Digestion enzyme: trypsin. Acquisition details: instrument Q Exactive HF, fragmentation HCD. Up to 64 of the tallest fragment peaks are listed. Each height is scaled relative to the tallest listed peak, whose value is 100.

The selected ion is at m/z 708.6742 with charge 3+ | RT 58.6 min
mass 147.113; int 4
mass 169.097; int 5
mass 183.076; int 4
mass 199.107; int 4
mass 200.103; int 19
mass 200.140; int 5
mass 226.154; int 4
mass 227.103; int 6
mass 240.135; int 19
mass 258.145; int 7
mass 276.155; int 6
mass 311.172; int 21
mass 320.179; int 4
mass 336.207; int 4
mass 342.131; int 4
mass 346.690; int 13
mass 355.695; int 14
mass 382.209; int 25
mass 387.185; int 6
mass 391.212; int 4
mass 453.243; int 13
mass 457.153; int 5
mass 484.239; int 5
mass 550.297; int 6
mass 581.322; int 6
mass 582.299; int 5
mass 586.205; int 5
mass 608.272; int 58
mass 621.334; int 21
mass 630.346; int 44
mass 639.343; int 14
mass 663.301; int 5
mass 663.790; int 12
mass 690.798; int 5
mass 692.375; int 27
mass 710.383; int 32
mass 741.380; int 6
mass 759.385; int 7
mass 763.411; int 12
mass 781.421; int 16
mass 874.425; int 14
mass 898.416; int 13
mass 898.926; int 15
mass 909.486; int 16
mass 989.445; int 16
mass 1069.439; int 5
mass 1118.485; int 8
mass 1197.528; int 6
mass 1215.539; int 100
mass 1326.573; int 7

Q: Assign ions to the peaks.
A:
147.11  y1
276.16  y2
630.35  y5
759.39  y6
874.43  y7
989.45  y8
1118.49  y9
1215.54  y10
608.27  y10²⁺
898.42  y17²⁺
639.34  b7
320.18  b7²⁺
710.38  b8
355.70  b8²⁺
781.42  b9
391.21  b9²⁺
909.49  b10
258.15  y2-H2O
387.19  y3-H2O
741.38  y6-H2O
1197.53  y10-H2O
1326.57  y11-NH3
663.30  y11-H2O²⁺
663.79  y11-NH3²⁺
183.08  b2-H2O
311.17  b3-H2O
240.14  b5-H2O²⁺
550.30  b6-H2O
621.33  b7-H2O
692.38  b8-H2O
346.69  b8-H2O²⁺
763.41  b9-H2O
382.21  b9-H2O²⁺
169.10  int. PA
199.11  int. PE-CO
200.10  int. AQ
200.14  int. AK
226.15  int. KP
227.10  int. PE
342.13  int. PED
453.24  int. PAAAAA
457.15  int. PEDD
484.24  int. EPKE
898.93  y17²⁺+i

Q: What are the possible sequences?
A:
1. EAKPAAAAAQPEDDEPKEEK (prob. 0.99)

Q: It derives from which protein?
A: Probable elongation factor 1-gamma (eef-1G, P54412), residues 219 to 238.

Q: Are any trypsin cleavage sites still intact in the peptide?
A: The chain stayed uncut after K17, which makes 1.

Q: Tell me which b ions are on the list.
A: b7, b8, b9 and b10.

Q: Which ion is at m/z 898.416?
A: m/z 898.416 is y17²⁺: the last 17 residues (PAAAAAQPEDDEPKEEK), charge 2+.